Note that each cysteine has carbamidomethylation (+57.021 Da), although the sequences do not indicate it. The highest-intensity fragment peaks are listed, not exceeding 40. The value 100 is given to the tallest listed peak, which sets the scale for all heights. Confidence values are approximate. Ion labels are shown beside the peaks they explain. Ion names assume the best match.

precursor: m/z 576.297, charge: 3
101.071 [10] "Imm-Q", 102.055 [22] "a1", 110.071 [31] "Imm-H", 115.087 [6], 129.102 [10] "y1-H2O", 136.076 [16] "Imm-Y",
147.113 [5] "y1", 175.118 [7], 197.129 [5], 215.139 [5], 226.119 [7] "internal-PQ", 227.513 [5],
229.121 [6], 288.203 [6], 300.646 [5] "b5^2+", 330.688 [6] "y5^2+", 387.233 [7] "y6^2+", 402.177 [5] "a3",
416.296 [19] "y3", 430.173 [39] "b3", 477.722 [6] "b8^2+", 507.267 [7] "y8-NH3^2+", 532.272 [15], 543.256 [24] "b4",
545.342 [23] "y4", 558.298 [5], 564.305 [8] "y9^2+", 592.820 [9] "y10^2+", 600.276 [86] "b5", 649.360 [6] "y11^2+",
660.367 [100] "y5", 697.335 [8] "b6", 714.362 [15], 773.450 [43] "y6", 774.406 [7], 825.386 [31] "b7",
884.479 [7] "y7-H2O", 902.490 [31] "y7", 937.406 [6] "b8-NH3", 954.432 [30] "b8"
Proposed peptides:
* (fo)-TYHLGPQEIDEIRK	0.85
* anything else	0.15
Formula: C76H119N21O25
Monoisotopic mass: 1725.8686 Da
Share of listed intensity explained: 88%
Source protein: Large ribosomal subunit protein mL58 (MRPL20, P22354)
Position in protein: 111-124
Organism: Saccharomyces cerevisiae
Precursor neutral mass: 1725.869 Da

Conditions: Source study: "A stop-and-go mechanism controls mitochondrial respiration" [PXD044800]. Taxonomy: Saccharomyces cerevisiae. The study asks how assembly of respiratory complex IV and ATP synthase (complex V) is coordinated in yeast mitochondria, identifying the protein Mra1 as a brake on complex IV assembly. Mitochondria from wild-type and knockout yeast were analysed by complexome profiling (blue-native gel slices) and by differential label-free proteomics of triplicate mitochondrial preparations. Recorded for this sample: material: mitochondria. The protease here was trypsin. The mass spectrometer was Orbitrap Exploris 480.